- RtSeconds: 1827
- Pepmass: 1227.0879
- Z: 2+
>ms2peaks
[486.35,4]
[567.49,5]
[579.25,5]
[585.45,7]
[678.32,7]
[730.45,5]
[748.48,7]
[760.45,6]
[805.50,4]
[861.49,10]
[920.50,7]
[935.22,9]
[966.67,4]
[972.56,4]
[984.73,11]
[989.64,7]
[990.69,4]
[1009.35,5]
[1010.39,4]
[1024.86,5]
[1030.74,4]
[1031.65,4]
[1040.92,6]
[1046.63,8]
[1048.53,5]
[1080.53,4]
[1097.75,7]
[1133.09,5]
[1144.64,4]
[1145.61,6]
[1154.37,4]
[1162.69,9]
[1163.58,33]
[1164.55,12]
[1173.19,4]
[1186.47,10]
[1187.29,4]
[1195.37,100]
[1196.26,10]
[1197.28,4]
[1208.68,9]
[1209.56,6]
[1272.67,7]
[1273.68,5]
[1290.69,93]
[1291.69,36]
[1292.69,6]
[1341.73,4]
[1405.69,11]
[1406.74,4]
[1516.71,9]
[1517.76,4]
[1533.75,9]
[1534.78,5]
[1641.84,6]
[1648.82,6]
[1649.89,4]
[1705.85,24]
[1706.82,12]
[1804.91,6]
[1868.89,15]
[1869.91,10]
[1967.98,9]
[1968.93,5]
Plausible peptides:
1) TSALIVYGDQDPM[Oxidation]GQTSFEHLK (confident, 99%)
Formula: C107H165N27O37S
Calculated mass: 2452.1580 Da
Precursor mass error: +1.3 ppm
Share of listed intensity explained: 64%
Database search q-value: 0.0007
Source protein: Abhydrolase domain containing 14B (ABHD14B, A0A9L0TRM9)
Measured neutral mass: 2452.161 Da
Order not shown by the fragments: T1-S2, A3-I5, P12-M13, S17-K22
Matched peaks: b5 = 486.35, b6-H2O = 567.49, b6 = 585.45, b7-H2O = 730.45, b7 = 748.48, y6 = 760.45, b8 = 805.50, y7 = 861.49, b9 = 920.50, y16++ = 935.22, y8-NH3 = 972.56, y17++ = 984.73, y8 = 989.64, y8 iso1 = 990.69, b10-H2O = 1030.74, y9 = 1046.63, b10 = 1048.53, y20++ = 1133.09, b11-H2O = 1145.61, b11 = 1163.58, b11 iso1 = 1164.55, y11-H2O = 1272.67, y11 = 1290.69, y11 iso1 = 1291.69, y12 = 1405.69, y12 iso1 = 1406.74, y13-NH3 = 1516.71, y13-NH3 iso1 = 1517.76, y13 = 1533.75, y13 iso1 = 1534.78, y14 = 1648.82, y14 iso1 = 1649.89, y15 = 1705.85, y15 iso1 = 1706.82, y16 = 1868.89, y16 iso1 = 1869.91, y17 = 1967.98, y17 iso1 = 1968.93

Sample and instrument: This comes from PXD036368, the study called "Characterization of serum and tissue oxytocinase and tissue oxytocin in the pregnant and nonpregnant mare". Taxonomy: Equus caballus. Digestion: trypsin. The mass spectrometer was Orbitrap Fusion. MS2 resolution: low (0.5 m/z tolerance).